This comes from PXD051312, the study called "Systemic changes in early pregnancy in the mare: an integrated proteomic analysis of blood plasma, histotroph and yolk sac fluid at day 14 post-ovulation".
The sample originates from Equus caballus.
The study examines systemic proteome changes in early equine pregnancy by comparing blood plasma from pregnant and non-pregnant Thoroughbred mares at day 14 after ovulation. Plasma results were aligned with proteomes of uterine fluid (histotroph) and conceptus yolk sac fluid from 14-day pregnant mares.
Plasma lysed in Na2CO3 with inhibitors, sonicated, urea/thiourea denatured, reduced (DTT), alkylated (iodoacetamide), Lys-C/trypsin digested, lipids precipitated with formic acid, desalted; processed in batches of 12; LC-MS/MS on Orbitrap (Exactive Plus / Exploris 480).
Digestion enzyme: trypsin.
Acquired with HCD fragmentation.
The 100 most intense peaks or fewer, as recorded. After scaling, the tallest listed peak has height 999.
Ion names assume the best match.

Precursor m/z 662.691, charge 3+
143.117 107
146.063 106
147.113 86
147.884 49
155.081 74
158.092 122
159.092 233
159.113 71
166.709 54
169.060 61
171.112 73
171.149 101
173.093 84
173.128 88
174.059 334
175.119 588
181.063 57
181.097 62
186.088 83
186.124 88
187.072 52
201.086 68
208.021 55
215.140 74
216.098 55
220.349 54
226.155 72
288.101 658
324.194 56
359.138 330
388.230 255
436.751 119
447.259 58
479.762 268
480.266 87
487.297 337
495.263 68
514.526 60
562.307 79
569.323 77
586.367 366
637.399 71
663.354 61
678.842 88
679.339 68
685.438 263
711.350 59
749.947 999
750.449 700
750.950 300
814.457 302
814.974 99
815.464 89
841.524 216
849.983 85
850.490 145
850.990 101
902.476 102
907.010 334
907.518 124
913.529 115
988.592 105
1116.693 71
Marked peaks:
y1 175.12
y4 388.23
y5 487.30
y6 586.37
y7 685.44
y9 841.52
y10 988.59
y11 1116.69
y14(2+) 749.95
y15(2+) 814.46
y16(2+) 849.98
y17(2+) 907.01
b1 174.06
b2 288.10
b3 359.14
y1-17 158.09
a1 146.06
int(AE-28) 173.09
int(NA) 186.09
int(AE) 201.09
y14(2+) 13C 750.45
y14(2+) 13C2 750.95
y16(2+) 13C 850.49
y16(2+) 13C2 850.99
y17(2+) 13C 907.52
Candidate: (ac)-MNAEPERKFGVVVVGVGR
Confidence in the match: almost certain
PTMs: acetylation on the N-terminus; Calculated mass: 1985.0517 Da; Cleavages seen: 12 of 17; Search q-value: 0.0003; Protein's organism: Equus caballus; Order not shown by the fragments: P5-R7, G10-V11, G15-G17